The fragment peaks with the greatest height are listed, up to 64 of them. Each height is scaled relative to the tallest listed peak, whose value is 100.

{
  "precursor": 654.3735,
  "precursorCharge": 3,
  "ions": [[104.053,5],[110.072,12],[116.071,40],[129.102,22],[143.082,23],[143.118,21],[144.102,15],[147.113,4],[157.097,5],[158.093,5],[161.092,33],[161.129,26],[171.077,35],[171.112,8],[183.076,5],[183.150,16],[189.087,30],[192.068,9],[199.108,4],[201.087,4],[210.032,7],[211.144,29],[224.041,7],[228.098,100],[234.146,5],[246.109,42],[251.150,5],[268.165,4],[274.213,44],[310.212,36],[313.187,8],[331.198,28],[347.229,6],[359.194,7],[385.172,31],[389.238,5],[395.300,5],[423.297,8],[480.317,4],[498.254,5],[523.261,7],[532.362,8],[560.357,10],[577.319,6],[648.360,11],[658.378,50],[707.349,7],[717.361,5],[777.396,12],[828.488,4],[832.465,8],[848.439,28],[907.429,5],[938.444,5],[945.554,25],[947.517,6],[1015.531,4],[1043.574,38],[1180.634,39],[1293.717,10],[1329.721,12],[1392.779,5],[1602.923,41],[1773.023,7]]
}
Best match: none found

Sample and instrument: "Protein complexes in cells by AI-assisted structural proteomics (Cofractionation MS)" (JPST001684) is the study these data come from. Source organism: Bacillus subtilis subsp. subtilis str. 168. Conditions of this sample: strain: 168. Cleaved with trypsin. Data acquired on Q Exactive.